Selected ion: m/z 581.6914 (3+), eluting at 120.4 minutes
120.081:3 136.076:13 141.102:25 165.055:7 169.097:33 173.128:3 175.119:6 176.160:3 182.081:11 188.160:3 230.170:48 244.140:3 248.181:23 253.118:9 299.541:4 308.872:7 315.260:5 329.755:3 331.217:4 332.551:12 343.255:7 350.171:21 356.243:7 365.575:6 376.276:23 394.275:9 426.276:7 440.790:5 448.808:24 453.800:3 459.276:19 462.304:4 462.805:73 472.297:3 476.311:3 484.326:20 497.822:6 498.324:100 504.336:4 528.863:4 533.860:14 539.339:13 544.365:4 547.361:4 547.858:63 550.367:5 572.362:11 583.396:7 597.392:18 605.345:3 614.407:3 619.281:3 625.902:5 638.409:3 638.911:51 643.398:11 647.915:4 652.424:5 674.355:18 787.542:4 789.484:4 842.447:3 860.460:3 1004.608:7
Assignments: y1 (182.081), y2 (253.118), y3 (350.171), b3 (787.542), b3++ (394.275), b4++ (462.805), b5++ (498.324), b6++ (547.858), b7++ (597.392), b8++ (647.915), b4-H2O++ (453.800), b8-H2O++ (638.911), int PA-CO (141.102), int PA (169.097), imm Y (136.076), tag ion (230.170)
Proposed peptides:
1) (+229.16)-K(+229.16)VTHAVVTVPAY: 99%
Calculated mass: 1742.0496 Da
Error: +1.6 ppm
Matched intensity: 58%
Protein: Endoplasmic reticulum chaperone BiP (HSPA5, P11021)

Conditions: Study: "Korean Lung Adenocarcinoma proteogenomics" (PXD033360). Species sampled: Homo sapiens. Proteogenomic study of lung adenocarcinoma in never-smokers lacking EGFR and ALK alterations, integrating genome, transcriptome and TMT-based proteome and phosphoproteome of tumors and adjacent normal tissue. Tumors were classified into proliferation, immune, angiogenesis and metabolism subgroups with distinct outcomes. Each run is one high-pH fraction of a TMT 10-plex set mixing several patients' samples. Conditions of this sample: material: lung tissue; clinical group: never-smoker lung adenocarcinoma without EGFR or ALK alteration; extract: tryptic peptides, high-pH reversed-phase fraction, global proteome; fraction: 21. Proteins were cut into peptides with trypsin. The fragmentation method was HCD, and the measurements were made on Q Exactive.